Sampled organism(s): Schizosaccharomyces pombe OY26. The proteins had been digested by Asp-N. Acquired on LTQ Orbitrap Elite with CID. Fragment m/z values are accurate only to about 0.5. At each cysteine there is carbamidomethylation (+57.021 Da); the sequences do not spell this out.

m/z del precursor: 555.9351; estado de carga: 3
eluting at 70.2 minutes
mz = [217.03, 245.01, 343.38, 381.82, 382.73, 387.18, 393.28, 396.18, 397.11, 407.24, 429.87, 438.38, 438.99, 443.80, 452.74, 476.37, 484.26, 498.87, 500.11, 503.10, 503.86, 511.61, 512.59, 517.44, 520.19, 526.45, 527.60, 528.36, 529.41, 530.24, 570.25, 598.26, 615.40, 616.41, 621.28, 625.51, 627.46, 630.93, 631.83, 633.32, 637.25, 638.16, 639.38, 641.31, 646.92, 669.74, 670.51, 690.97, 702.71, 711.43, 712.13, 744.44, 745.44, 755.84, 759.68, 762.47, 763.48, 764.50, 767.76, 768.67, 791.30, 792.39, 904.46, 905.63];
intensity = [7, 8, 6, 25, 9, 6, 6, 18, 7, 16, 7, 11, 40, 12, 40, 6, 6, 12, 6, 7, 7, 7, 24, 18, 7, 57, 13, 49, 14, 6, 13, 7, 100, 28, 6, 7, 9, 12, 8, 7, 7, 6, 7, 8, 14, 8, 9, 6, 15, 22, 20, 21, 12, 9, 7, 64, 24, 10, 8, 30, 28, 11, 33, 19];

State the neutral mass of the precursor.
Taking the proton mass 1.00728 off the m/z and then multiplying by 3 gives 1664.783 Da.

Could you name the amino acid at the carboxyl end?
Leucine or isoleucine, L/I.

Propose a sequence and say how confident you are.
DEERTCIFSGKPNI (99%)

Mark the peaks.
- 615.40: y6
- 762.47: y7
- 526.45: b8^2+
- 528.36: y5
- 452.74: b7^2+
- 904.46: b7
- 616.41: y6 isotope
- 791.30: b6
- 381.82: y7^2+
- 763.48: y7 isotope
- 744.44: y7-H2O
- 905.63: b7 isotope
- 517.44: b8-H2O^2+
- 396.18: b6^2+
- 646.92: y11^2+
- 529.41: y5 isotope
- 443.80: b7-H2O^2+
- 745.44: y7-H2O isotope
- 792.39: b6 isotope
- 438.38: y8^2+
- 245.01: b2
- 217.03: a2
- 598.26: b10^2+
- 343.38: y3